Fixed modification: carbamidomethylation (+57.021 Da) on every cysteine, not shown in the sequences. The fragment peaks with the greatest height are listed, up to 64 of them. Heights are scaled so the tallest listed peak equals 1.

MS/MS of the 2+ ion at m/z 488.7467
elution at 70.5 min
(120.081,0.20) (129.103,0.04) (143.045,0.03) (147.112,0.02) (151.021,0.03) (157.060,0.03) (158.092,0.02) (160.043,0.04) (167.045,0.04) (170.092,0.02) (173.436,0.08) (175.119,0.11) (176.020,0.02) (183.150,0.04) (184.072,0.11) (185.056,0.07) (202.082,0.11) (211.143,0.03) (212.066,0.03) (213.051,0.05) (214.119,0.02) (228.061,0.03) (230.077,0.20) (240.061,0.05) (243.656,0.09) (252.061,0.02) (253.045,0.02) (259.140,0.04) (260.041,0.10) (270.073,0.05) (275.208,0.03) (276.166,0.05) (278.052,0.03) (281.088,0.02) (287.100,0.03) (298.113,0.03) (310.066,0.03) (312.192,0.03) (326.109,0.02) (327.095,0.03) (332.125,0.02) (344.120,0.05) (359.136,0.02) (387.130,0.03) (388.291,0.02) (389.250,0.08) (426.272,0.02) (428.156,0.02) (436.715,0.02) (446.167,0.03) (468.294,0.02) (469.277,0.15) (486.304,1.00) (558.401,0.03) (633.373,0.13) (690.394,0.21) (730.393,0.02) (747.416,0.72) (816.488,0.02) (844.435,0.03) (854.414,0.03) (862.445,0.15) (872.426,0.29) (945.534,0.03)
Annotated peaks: y1 (175.12), y2 (276.17), y3 (389.25), y4 (486.30), y4^2 (243.66), y5 (633.37), y6 (690.39), y7 (747.42), y8 (862.45), b2 (230.08), b3 (287.10), b4 (344.12), y1-NH3 (158.09), y2-NH3 (259.14), y4-H2O (468.29), y4-NH3 (469.28), y7-NH3 (730.39), y8-H2O (844.44), b2-H2O (212.07), b2-NH3 (213.05), b3-NH3 (270.07), b4-H2O (326.11), b4-NH3 (327.10), a2 (202.08), int(PL-CO) (183.15), int(PL) (211.14), int(PLT) (312.19), immonium F (120.08)
First choice: NDGGFPLTR
ID confidence: 99%
Close rivals: n/a
Modifications: none; Calculated monoisotopic mass: 975.4774 Da; Mass error: +1.5 ppm; Explained intensity: 71%; Bond coverage: 8 of 8; Source protein: Tudor domain-containing protein 6 (Tdrd6, P61407); Residues: 1253-1261; Species: Mus musculus; Precursor neutral mass: 975.479 Da

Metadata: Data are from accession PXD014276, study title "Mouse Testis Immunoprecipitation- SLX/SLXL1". The biological source of the sample is Mus musculus. Testis lysate IP with SLX/SLXL1 antibody on protein A Dynabeads, on-bead trypsin digestion, C18 desalting, nano LC (C18 50 cm, 180 min gradient), Orbitrap Fusion, data-dependent CID. Sample details: material: testis lysate; treatment: SLX/SLXL1 antibody immunoprecipitation. The protease used was trypsin. MS/MS fragmentation: HCD.